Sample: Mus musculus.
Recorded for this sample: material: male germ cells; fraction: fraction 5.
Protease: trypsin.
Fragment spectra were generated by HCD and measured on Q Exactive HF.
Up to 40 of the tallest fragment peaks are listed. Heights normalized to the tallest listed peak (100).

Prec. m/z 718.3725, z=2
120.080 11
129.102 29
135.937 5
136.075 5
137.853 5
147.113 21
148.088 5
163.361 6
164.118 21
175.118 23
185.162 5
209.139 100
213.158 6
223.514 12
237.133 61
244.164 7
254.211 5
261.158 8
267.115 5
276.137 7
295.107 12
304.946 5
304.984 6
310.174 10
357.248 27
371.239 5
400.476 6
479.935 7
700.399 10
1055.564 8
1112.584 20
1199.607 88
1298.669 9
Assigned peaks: [(175.118, "y1"), (371.239, "y3"), (1055.564, "y9"), (1112.584, "y10"), (1199.607, "y11"), (1298.669, "y12"), (237.133, "b2"), (209.139, "a2")]
ID: HVSGPWSTVNPVR (near certain, 99%)
Elemental formula: C64H98N20O18 | Monoisotopic mass: 1434.7368 Da | Precursor mass error: -4.4 ppm | Intensity explained: 56% | Bond coverage: 6 of 12 | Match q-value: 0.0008